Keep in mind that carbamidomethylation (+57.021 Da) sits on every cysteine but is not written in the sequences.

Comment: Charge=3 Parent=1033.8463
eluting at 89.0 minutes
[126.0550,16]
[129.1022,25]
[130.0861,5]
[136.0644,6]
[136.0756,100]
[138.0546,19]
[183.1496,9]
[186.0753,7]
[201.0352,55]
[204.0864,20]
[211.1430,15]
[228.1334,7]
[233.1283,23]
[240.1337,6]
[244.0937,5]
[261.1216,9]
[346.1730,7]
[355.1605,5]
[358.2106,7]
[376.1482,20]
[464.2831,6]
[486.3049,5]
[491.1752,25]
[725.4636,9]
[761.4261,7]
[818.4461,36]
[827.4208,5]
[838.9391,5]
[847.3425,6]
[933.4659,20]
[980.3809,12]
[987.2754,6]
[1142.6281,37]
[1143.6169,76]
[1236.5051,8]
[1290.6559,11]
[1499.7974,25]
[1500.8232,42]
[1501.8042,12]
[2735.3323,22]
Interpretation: ISYPYDDSSSIDQKPLFPLN[Deamidated]GPAEFAVK (fairly confident)
Mods: deamidation on N20; Theoretical neutral mass: 3098.5124 Da; Precursor error: +1.5 ppm; Intensity explained: 47%; Backbone bonds with an ion: 7 of 27; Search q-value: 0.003; Protein: Apolipophorins (LOC408961, A0A7M7SQ18); Protein positions: 955-982; Stretches of unproven order: I1-K14, P15-L16, P18-L19, P22-E24, F25-K28
Ions assigned:
mz,ion
129.1022,y1-H2O
130.0861,y1-NH3
136.0756,imm. Y
244.0937,int(DQ)
346.1730,b3-H2O
355.1605,int(GPAE)
464.2831,y4
761.4261,y7
818.4461,y8
933.4659,y9
1143.6169,y11
1290.6559,y12
1500.8232,y14

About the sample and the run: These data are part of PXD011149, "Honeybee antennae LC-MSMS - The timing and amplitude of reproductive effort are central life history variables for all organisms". Organism: Apis mellifera. Proteins were subjected to digestion with trypsin. The data come from Q Exactive.